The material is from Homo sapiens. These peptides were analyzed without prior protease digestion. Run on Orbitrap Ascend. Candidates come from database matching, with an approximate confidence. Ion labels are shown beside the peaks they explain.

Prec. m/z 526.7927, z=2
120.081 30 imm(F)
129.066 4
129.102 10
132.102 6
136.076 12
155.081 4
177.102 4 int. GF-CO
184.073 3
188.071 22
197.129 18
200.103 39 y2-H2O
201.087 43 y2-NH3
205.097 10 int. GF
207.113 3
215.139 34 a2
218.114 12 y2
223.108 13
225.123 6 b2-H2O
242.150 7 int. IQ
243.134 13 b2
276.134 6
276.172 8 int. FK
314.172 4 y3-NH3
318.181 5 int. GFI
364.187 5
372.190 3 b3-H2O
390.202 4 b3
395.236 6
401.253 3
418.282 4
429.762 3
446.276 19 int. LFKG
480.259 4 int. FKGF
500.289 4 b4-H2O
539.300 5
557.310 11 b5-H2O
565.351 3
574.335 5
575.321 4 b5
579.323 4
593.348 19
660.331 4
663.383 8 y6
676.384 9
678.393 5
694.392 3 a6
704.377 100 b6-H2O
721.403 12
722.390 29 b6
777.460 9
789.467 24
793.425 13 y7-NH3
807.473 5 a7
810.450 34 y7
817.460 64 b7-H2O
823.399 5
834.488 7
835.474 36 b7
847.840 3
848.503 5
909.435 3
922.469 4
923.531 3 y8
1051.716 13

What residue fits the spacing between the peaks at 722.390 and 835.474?
A difference of 113.084 is observed; it matches leucine or isoleucine (L/I), residue mass 113.084.

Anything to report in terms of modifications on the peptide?
None.

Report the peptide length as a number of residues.
A total of 9 residues.

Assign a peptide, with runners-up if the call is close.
{"ELFKGFIQA": "99%"}

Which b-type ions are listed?
b2, b3, b5, b6 and b7.

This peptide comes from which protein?
Zinc finger ZZ-type and EF-hand domain-containing protein 1 (ZZEF1, O43149), residues 1309 to 1317.

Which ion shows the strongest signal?
Ion: b6-H2O. m/z: 704.377. Corresponds to the first 6 residues (ELFKGF), charge 1+ after loss of water.

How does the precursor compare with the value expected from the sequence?
Theory gives m/z 526.7924; the error is then +0.6 ppm.